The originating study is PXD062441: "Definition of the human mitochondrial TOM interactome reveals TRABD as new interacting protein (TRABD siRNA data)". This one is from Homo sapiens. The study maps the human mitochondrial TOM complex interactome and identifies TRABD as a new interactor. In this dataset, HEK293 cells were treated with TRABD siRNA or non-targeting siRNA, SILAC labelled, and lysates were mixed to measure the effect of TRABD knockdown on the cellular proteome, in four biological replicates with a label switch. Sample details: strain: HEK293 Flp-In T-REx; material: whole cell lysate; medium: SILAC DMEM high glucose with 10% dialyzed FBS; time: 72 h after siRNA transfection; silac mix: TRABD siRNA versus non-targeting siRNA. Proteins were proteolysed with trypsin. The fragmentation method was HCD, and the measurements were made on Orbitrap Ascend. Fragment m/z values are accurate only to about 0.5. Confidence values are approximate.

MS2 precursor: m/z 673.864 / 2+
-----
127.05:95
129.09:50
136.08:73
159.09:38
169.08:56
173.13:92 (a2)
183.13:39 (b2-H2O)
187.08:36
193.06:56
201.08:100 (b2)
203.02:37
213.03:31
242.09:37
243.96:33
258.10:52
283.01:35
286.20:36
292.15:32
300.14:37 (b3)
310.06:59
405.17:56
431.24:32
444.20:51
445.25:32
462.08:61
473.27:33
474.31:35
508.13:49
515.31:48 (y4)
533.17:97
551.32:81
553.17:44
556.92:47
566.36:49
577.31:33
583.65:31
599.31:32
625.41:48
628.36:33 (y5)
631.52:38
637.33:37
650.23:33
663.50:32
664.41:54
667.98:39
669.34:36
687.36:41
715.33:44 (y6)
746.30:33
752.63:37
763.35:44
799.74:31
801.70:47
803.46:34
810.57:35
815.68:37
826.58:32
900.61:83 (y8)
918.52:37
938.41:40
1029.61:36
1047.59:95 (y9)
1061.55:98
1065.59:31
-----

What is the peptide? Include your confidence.
SLVFANSISC[Carbamidomethyl]IK[Label:13C(6)15N(2)]
Match confidence: 99%

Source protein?
ATP-dependent RNA helicase DDX24 (DDX24, Q9GZR7), residues 590 to 601.

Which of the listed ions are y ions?
y4, y5, y6, y8 and y9.

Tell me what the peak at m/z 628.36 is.
The peak at m/z 628.36 is y5: the last 5 residues (ISCIK), charge 1+.